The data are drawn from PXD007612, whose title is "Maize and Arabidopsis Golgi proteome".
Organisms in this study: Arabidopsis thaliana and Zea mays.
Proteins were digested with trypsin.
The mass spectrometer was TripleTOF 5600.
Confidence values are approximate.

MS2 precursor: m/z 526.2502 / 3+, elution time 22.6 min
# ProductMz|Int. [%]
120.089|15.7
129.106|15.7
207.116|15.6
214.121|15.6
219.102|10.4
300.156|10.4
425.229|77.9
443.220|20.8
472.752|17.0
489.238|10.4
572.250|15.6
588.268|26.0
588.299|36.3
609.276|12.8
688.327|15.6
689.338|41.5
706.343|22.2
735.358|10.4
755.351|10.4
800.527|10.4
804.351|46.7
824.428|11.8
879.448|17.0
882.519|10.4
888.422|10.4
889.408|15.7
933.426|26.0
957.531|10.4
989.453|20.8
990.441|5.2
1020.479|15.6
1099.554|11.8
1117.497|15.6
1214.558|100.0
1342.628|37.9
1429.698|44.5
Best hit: FSKPPSEDTYYSR (0.99)
Molecular formula: C71H101N17O24
Error: +5.2 ppm
Matched intensity: 66%
Backbone bonds with an ion: 10 of 12
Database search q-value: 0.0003
Observed mass: 1575.729 Da
Peak assignments:
* 207.116 = a2+
* 425.229 = y3+
* 443.220 = b4-NH3+
* 588.268 = y4+
* 689.338 = y5+
* 706.343 = y12-H2O++
* 755.351 = b7-H2O+
* 804.351 = y6+
* 888.422 = b8+
* 933.426 = y7+
* 989.453 = b9+
* 990.441 = b9+ M+1
* 1020.479 = y8+
* 1117.497 = y9+
* 1214.558 = y10+
* 1342.628 = y11+
* 1429.698 = y12+